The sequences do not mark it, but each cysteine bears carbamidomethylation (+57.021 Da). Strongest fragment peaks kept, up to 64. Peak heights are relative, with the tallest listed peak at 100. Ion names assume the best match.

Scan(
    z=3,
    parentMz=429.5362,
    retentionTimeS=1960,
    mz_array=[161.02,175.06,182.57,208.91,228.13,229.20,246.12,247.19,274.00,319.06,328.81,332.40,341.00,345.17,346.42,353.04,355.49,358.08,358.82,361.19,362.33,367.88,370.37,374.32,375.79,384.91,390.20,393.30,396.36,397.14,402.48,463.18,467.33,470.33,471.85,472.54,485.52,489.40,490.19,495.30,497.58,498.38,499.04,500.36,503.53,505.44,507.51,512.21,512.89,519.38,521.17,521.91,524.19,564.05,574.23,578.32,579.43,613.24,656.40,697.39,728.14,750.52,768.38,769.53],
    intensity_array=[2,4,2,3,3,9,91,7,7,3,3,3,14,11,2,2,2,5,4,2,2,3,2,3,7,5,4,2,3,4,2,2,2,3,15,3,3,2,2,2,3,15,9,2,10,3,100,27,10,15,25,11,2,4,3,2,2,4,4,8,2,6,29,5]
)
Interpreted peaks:
175.06  y1+ +R
246.12  y2+ +A
361.19  y3+ +D
519.38  y5+ +GT
656.40  y6+ +H
328.81  y6++
471.85  y9++ +TNA
507.51  y10++ +A
345.17  b3+ +CLA
768.38  b7+
521.17  b10++ +GTD
228.13  y2-H2O+
229.20  y2-NH3+
498.38  y10-H2O++
613.24  b6-H2O+
512.21  b10-H2O++
769.53  b7+ 13C
Putative peptide: CLATNAHGTDAR (0.99)
Formula: C50H83N19O19S; Calculated mass: 1285.5833 Da; Explained intensity: 65%; Bonds covered: 7 of 11; Protein: Intercellular adhesion molecule 5 (ICAM5, A0AAA9S660); Protein positions: 786-797; Species: Bos taurus; Measured neutral mass: 1285.587 Da

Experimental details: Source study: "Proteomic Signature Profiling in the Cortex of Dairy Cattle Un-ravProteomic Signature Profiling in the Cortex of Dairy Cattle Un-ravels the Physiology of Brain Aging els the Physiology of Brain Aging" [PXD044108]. Derived from Bos taurus. Conditions of this sample: material: brain cortex; health: healthy; treatment: aged (16-24 years). Protein digestion was performed with trypsin. Mass spectrometer: LTQ Orbitrap. Fragmentation method: CID. MS2 resolution: low (0.5 m/z tolerance).